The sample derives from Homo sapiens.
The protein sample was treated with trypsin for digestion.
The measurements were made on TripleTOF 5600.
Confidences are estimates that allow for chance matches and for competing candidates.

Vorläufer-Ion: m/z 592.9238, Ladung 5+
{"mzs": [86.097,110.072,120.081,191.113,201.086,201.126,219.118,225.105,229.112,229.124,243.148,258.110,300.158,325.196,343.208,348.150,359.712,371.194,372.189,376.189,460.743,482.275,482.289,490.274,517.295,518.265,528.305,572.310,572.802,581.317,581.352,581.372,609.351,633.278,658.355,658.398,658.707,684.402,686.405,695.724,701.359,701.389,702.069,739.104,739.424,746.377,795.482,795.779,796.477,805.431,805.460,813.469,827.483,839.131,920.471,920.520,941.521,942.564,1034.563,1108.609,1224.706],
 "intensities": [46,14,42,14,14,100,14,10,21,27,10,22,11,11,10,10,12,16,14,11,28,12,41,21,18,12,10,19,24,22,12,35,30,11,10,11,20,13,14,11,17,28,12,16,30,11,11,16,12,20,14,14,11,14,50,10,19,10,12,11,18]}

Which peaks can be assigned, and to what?
86.097 imm(L/I); 110.072 imm(H); 120.081 imm(F); 201.086 int AE; 201.126 a2; 258.110 int AEG; 300.158 int EGL; 359.712 y6^2; 371.194 int AEGL; 376.189 b3; 460.743 y8^2; 482.289 y4; 572.310 y10-18^2; 572.802 y10-17^2; 581.317 y10^2; 581.352 y5; 609.351 y16^3; 633.278 b6; 658.355 y17^3; 701.389 y18^3; 746.377 b7; 795.779 y21^3; 805.431 y7; 920.471 y8

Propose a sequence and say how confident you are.
DLFAEGLLEFLRPAVQQLDSHVHAVR
Probability: 0.99

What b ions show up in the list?
b3, b6 and b7.

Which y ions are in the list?
y4, y5, y6, y7, y8, y10, y16, y17, y18 and y21.